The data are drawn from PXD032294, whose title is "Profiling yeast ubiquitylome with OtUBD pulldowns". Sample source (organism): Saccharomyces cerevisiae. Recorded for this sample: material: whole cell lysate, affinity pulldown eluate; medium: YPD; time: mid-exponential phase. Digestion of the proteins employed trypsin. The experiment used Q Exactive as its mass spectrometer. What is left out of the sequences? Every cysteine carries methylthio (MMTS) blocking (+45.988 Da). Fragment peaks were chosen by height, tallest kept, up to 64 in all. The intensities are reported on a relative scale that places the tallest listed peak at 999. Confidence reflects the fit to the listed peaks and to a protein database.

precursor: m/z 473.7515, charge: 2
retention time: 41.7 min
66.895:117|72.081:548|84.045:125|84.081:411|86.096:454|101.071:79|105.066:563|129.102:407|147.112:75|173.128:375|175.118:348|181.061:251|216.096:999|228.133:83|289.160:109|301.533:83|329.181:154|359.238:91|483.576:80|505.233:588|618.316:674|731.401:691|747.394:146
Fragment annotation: 216.096 b2 | 731.401 y6 | 618.316 y5 | 505.233 y4 | 86.096 imm L/I | 175.118 y1 | 329.181 b3 | 84.045 imm E-H2O | 289.160 y2 | 101.071 imm Q
ID: SQLLSENR (prob. 99%)
Modified residues: none
Elemental formula: C38H67N13O15
Theoretical neutral mass: 945.4880 Da
Bonds covered: 5 of 7
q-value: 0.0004
From protein: Signal recognition particle subunit SRP54 (SRP54, P20424)
Taxon: Saccharomyces cerevisiae
Order not shown by the fragments: S1-Q2, S5-E6